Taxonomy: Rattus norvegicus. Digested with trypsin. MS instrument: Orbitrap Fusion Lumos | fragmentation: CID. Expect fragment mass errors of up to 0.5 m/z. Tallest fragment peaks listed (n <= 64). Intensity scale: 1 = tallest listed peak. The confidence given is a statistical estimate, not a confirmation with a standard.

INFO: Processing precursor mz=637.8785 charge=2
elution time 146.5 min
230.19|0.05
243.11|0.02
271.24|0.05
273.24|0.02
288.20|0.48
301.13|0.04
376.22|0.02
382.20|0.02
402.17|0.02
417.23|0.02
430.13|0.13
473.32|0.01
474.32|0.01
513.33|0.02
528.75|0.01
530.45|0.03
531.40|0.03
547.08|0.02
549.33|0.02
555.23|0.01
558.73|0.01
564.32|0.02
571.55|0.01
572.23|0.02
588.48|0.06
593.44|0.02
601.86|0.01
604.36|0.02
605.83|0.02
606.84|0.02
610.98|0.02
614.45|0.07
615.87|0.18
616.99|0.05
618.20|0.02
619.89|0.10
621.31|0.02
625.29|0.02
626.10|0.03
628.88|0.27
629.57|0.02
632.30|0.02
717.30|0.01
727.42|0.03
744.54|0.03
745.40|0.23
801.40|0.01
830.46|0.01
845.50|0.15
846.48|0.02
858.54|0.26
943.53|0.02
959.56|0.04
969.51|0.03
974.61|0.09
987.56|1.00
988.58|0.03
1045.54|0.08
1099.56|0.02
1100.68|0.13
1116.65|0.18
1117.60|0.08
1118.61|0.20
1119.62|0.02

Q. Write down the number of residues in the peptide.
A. A total of 9 residues.

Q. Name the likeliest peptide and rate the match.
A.
1. (tmt)-AETTLLELR - secure, 99%

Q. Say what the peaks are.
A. 271.24 is y2-17, 288.20 is y2, 301.13 is b1, 402.17 is a2, 417.23 is y3, 430.13 is b2, 530.45 is y4, 531.40 is b3, 614.45 is b4-18, 628.88 is p-18^2, 632.30 is b4, 744.54 is y6, 745.40 is b5, 845.50 is y7, 846.48 is y7 13C, 858.54 is b6, 959.56 is a7, 969.51 is b7-18, 974.61 is y8, 987.56 is b7, 988.58 is b7 13C, 1100.68 is b8